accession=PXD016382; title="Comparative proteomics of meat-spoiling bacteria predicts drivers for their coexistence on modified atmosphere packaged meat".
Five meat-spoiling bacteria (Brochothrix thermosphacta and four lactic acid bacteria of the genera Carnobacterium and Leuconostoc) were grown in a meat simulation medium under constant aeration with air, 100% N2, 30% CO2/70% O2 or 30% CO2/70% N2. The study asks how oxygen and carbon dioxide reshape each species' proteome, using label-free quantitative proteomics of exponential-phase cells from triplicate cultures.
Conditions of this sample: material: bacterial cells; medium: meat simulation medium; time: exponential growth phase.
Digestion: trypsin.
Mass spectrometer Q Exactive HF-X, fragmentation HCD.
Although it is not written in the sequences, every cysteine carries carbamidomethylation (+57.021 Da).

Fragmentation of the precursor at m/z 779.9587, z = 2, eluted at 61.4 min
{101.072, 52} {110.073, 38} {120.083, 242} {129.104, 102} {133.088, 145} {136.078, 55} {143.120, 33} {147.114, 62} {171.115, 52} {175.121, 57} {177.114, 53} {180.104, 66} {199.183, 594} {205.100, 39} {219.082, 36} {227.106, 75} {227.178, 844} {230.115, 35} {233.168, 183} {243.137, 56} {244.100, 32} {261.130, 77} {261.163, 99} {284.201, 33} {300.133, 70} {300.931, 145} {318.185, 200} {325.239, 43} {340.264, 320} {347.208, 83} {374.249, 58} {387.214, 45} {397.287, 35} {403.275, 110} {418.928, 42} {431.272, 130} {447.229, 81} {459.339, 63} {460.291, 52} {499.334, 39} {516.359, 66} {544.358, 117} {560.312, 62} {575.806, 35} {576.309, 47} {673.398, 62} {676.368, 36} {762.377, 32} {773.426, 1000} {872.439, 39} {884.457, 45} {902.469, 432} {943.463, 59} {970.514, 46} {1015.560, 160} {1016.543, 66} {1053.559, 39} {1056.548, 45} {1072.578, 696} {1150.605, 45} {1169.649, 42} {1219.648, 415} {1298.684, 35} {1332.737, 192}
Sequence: LILFGLEPSEIATR - very strong, 99%
Modifications: none | Calculated mass: 1557.8766 Da | Mass error: +16.8 ppm | Share of listed intensity explained: 76% | Bond coverage: 10 of 13 | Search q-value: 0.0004 | Observed mass: 1557.903 Da
Ions assigned: y7 773.426 | b2 227.178 | y10 1072.578 | a2 199.183 | y8 902.469 | y11 1219.648 | b3 340.264 | imm F 120.083 | internal LFG 318.185 | y12 1332.737 | internal LF-28 233.168 | y9 1015.560 | internal ILFG 431.272 | b5 544.358 | internal LF 261.163 | y3 347.208 | internal FGLE 447.229 | internal EP 227.106 | a5 516.359 | internal ILF 374.249 | y1 175.121 | internal LE 243.137 | internal GL 171.115 | y4 460.291 | y7(2+) 387.214 | y8-18 884.457 | internal FG 205.100 | y6 676.368 | internal GL-28 143.120